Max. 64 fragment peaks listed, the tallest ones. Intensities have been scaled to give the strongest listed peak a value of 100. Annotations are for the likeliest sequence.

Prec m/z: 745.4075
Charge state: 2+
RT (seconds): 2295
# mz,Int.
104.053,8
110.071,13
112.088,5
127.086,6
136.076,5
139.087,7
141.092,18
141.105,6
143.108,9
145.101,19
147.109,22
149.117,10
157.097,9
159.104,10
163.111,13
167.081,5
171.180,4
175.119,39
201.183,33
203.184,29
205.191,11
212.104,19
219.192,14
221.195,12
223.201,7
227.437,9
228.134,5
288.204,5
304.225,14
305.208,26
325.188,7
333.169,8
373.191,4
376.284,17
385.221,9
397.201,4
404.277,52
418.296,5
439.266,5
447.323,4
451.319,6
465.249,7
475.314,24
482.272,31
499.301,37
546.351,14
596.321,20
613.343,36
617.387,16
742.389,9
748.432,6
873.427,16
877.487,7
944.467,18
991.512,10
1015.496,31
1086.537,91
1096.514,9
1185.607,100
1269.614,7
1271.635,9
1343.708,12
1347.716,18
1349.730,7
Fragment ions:
y1 175.119
y2 288.204
y4 499.301
y5 613.343
y6 742.389
y7 873.427
y8 944.467
y9 1015.496
y10 1086.537
b1 404.277
b2 475.314
b3 546.351
b4 617.387
b5 748.432
b6 877.487
b7 991.512
y3-NH3 385.221
y4-NH3 482.272
y5-NH3 596.321
b9-NH3 1185.607
a1 376.284
a2 447.323
NP internal 212.104
NL internal 228.134
PNL internal 325.188
M immonium 104.053
R-NH3 immonium 112.088
Top candidate: (+304.21)-VAAAMENPNLR
Certainty: confident
Modified residues: an iTRAQ 8-plex tag on the N-terminus
Chemical formula: C56[13C]7H108N19[15N]O19S
Theoretical neutral mass: 1488.8026 Da
Backbone bonds with an ion: 9 of 10
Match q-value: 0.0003
Protein match: Cytosolic iron-sulfur assembly component 2A (CIAO2A, A0A452DSG5)
Taxon: Capra hircus

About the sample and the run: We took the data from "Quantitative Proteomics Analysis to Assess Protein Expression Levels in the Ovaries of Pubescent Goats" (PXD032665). Species sampled: Capra hircus. Recorded for this sample: strain: Anhui white goat; material: ovary; itraq mix: prepubertal and pubertal ovaries. The digest was prepared with trypsin. Source instrument: Q Exactive HF.